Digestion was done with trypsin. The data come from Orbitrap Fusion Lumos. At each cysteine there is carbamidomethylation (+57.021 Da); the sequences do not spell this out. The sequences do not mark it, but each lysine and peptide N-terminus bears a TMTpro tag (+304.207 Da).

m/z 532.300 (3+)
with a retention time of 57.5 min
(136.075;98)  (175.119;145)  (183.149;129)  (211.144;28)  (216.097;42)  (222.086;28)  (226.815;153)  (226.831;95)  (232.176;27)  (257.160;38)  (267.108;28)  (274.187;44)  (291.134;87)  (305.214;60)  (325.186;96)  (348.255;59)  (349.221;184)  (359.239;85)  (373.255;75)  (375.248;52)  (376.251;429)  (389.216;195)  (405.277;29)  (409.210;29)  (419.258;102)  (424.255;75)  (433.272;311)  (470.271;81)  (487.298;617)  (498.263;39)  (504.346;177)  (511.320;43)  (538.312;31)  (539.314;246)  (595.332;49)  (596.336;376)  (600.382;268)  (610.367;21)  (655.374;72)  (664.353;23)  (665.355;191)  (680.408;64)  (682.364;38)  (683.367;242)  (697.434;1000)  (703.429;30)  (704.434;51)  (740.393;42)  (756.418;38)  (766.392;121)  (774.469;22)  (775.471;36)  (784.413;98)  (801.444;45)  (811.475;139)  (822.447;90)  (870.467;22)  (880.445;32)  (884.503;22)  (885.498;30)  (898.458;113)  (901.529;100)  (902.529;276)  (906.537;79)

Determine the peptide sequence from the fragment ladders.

The precursor ion (m/z 532.300, charge 3+) has a neutral mass of 1593.878 Da.

y series, read from the C-terminus, beginning at water plus a proton (19.018):
y1 175.119: +156.101 = R
y2 274.187: +99.068 = V
y3 373.255: +99.068 = V
y4 487.298: +114.043 = N
y5 600.382: +113.084 = L/I
y6 697.434: +97.052 = P
y7 811.475: +114.041 = N
Step from the final y ion to the whole peptide (MH+): 783.41 = an unresolved gap

The b-ion series, read from the N-terminus, with a start of 1.007 (one proton):
b1 376.251: +375.244 = A with the terminal +304.21
b2 539.314: +163.063 = Y
b3 596.336: +57.022 = G
b4 683.367: +87.031 = S
b5 784.413: +101.046 = T
b6 898.458: +114.045 = N

The sequence assigned to this spectrum is AYGSTNPINVVR, and its computed mass is 1593.880 Da. The ladders do not distinguish L from I.

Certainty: 99%
What each peak is:
136.075 imm Y
175.119 y1
183.149 int(PI-CO)
211.144 int(PI)
216.097 int(TN)
257.160 y2-NH3
274.187 y2
305.214 whole tag
325.186 int(NPI)
348.255 a1
349.221 y6^2+
373.255 y3
376.251 b1
424.255 int(PINV)
470.271 y4-NH3
487.298 y4
511.320 a2
539.314 b2
596.336 b3
600.382 y5
655.374 a4
665.355 b4-H2O
680.408 y6-NH3
683.367 b4
697.434 y6
756.418 a5
784.413 b5
811.475 y7
870.467 a6
880.445 b6-H2O
898.458 b6